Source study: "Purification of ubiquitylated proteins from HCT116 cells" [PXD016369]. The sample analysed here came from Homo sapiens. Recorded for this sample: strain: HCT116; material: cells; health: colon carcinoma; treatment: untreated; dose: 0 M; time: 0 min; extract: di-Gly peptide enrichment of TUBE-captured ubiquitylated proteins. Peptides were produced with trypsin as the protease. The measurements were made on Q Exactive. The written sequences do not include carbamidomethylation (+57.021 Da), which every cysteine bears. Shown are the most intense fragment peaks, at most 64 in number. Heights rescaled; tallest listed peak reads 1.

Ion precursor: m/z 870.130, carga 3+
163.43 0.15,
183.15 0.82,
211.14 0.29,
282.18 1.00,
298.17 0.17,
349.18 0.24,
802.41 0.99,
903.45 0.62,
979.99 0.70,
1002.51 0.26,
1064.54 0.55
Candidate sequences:
  LSPIAPAPGFSPSAAK(+114.04)VTPQIDSSR, 0.90
PTMs: a diglycine remnant of ubiquitin on K16; Molecular formula: C115H186N32O37; Theoretical neutral mass: 2607.3657 Da; Cleavages seen: 6 of 24; Protein: Krueppel-like factor 10 (KLF10, Q13118); Taxon: Homo sapiens; Neutral mass: 2607.368 Da; Order taken from the database: L1-P3, I4-A7, P8-K16, P19-D22, S23-R25
Assignments:
* 183.15 = internal PI-CO
* 211.14 = internal PI
* 282.18 = internal PIA
* 298.17 = b3+
* 349.18 = y3+
* 802.41 = y7+
* 903.45 = y8+
* 979.99 = y18++
* 1002.51 = y9+